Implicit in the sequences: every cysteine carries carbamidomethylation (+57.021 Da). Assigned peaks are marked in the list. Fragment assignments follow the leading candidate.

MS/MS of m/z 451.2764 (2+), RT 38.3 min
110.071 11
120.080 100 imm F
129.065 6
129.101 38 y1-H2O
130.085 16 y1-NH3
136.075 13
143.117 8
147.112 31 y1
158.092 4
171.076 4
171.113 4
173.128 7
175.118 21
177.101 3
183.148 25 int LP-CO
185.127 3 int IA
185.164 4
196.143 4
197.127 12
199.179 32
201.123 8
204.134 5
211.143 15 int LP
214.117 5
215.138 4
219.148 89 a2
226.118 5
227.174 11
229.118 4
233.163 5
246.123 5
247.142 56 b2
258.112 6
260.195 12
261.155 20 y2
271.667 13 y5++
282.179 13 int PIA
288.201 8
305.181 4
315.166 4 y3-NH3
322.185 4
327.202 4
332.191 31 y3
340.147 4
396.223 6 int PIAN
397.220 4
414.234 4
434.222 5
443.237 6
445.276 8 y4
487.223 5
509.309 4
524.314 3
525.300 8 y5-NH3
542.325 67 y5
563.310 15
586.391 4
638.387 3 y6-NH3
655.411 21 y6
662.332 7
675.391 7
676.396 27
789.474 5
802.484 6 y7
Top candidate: VFLPIANK, 0.99
Precursor error: -5.6 ppm | Matched intensity: 64% | Order not fixed by the main ion series: none

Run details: Digestion was done with trypsin. MS/MS on Orbitrap Exploris 480, fragmentation by HCD.